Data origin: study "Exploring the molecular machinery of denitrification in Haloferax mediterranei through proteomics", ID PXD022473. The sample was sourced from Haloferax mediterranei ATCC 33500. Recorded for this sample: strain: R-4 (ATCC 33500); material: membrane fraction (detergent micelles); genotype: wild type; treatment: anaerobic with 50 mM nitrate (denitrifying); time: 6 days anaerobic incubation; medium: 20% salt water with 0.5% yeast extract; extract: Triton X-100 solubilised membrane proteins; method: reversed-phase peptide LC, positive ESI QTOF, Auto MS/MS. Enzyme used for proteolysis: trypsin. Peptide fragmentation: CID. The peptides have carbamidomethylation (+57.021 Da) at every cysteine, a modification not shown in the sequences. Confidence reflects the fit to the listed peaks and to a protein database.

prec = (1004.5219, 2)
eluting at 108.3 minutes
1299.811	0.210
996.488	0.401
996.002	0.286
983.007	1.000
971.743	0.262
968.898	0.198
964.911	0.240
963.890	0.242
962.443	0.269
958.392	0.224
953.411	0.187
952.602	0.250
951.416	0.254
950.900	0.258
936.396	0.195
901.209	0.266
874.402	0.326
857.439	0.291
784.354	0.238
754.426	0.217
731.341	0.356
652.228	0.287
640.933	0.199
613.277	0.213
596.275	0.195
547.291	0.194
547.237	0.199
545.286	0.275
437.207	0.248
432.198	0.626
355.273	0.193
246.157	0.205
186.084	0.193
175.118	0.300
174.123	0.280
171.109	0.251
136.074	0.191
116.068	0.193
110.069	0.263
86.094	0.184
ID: FFHLADTPAK[Carbamyl]FLAEMAR (35%)
Observed mass: 2007.029 Da
Annotated peaks: imm(L/I) 86.094, imm(H) 110.069, y1 175.118, y2 246.157, b3 432.198, b4 545.286, b6 731.341, y15²⁺ 857.439, parent-NH3²⁺ 996.002